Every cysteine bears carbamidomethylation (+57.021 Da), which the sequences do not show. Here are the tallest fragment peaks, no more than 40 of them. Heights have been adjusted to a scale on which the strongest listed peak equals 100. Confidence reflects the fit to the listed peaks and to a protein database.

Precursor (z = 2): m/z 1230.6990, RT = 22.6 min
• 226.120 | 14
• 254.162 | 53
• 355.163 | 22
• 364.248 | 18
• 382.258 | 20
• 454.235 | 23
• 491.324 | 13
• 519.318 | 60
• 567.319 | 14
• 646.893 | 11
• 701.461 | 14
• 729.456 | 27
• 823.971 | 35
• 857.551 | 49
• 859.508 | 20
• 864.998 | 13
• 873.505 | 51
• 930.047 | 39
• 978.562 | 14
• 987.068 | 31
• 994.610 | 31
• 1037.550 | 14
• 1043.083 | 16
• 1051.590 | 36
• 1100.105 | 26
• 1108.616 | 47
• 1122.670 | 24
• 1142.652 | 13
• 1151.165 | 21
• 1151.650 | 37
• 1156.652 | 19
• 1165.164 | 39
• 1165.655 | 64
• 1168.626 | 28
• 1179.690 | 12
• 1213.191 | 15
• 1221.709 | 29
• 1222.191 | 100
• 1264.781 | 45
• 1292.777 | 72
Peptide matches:
1) RPKHPIKHQGLPQEVLNENLL, 99%
Mods: none
Precursor mass error: +3.0 ppm
Intensity explained: 86%
Bonds covered: 16 of 20
Taxon: Bos taurus
Specificity: one end was not made by the enzyme
Order not shown by the fragments: R1-P2, P5-I6, P12-E14
Explained peaks:
- 226.12: int(PQ)
- 254.16: b(2)
- 355.16: int(PQE)
- 364.25: b(3)-18
- 382.26: b(3)
- 454.24: int(PQEV)
- 491.32: a(4)
- 519.32: b(4)
- 567.32: int(PQEVL)
- 646.89: b(11)^2
- 701.46: a(6)
- 729.46: b(6)
- 823.97: b(14)^2
- 857.55: b(7)
- 865.00: b(15)-17^2
- 873.51: b(15)^2
- 930.05: b(16)^2
- 978.56: b(17)-17^2
- 987.07: b(17)^2
- 994.61: b(8)
- 1043.08: b(18)-17^2
- 1051.59: b(18)^2
- 1100.11: b(19)-17^2
- 1108.62: b(19)^2
- 1122.67: b(9)
- 1165.16: b(20)^2
- 1165.66: b(20)^2+i
- 1168.63: y(10)
- 1179.69: b(10)
- 1222.19: p-17^2
- 1264.78: a(11)
- 1292.78: b(11)

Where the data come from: The sample originates from Homo sapiens. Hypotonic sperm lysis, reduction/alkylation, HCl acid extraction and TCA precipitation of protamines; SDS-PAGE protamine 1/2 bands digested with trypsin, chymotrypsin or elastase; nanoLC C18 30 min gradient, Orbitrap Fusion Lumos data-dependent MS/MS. Protease for the digest: chymotrypsin. Recorded on Orbitrap Fusion Lumos.